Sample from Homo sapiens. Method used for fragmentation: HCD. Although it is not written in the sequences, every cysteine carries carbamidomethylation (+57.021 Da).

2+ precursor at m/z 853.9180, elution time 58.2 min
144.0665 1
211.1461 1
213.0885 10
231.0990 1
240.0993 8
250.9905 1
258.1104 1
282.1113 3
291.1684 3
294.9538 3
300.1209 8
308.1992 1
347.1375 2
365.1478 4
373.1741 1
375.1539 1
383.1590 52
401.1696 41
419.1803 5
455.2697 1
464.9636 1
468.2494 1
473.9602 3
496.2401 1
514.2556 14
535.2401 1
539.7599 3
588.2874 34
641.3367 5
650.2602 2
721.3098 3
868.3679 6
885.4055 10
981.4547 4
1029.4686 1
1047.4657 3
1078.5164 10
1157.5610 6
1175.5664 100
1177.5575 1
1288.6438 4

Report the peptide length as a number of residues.
Number of residues: 16.

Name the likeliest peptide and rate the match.
(+42.01)-TSSTLPPLFADEDGSK
Confidence: very strong, 99%
Other possibilities: n/a

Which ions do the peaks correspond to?
b1	144.07
int. LP	211.15
b2-H2O	213.09
b2	231.10
y3	291.17
b3-H2O	300.12
int. LPP	308.20
b4-H2O	401.17
b4	419.18
int. PPLF	455.27
b5-H2O	514.26
y5	535.24
y10^2+	539.76
y11^2+	588.29
int. PPLFAD	641.34
y7	721.31
y8	868.37
y9	981.45
y10	1078.52
y11-H2O	1157.56
y11	1175.57
y12	1288.64

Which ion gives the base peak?
Peak at m/z 1175.5664, assigned y11: the last 11 residues (PPLFADEDGSK), charge 1+.

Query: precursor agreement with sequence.
Theoretical m/z = 853.9096, thus error = +9.8 ppm.

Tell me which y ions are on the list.
y3, y5, y7, y8, y9, y10, y11 and y12.

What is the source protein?
High mobility group protein 20A (HMG20A, Q9NP66), residues 6 to 21.